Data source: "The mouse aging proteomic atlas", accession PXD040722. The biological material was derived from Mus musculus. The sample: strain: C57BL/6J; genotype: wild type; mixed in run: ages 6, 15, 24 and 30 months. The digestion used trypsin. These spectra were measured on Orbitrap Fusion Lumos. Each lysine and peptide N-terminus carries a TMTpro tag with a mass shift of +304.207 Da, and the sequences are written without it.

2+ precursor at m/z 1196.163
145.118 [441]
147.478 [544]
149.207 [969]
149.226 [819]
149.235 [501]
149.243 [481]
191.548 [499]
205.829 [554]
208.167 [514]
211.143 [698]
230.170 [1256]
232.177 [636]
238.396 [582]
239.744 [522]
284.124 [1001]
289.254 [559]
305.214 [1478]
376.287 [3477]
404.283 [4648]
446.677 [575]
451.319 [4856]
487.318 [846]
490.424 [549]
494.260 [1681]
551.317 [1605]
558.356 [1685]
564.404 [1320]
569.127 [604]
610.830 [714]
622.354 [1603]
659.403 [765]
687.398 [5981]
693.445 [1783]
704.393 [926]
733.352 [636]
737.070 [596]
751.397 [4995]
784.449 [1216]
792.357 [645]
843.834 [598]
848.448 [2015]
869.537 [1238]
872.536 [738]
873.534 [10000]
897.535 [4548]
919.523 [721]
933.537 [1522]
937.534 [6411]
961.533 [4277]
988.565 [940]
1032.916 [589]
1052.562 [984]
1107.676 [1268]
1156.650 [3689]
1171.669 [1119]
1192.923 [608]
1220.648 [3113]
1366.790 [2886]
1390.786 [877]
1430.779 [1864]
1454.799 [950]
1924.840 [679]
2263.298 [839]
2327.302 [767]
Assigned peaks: 451.32 -> y1 +K, 564.40 -> y2 +L, 693.45 -> y3 +E, 937.53 -> y5 +PM[Oxidation], 1052.56 -> y6 +D, 1220.65 -> y8 +PA, 610.83 -> y8^2, 1430.78 -> y10 +PL, 404.28 -> b1 +V, 551.32 -> b2 +M[Oxidation], 622.35 -> b3 +A, 751.40 -> b4 +E, 848.45 -> b5 +P, 961.53 -> b6 +I, 1171.67 -> b8 +PL, 873.53 -> y5-64, 919.52 -> y5-18, 988.57 -> y6-64, 1156.65 -> y8-64, 1366.79 -> y10-64, 487.32 -> b2-64, 558.36 -> b3-64, 687.40 -> b4-64, 784.45 -> b5-64, 897.54 -> b6-64, 1107.68 -> b8-64, 1390.79 -> b11-64, 376.29 -> a1, 933.54 -> a6, 211.14 -> int(PI), 284.12 -> int(PAD), 494.26 -> int(PLPAD), 305.21 -> intact tag
Candidates, best first:
  VM[Oxidation]AEPIPLPADPM[Oxidation]ELK, probability 99%
Formula: C95[13C]14H181N19[15N]4O31S2 | Calculated monoisotopic mass: 2390.3086 Da | Backbone bonds with an ion: 12 of 15 | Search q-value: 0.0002 | Measured neutral mass: 2390.311 Da | Stretches of unproven order: P7-L8, P9-A10, P12-M13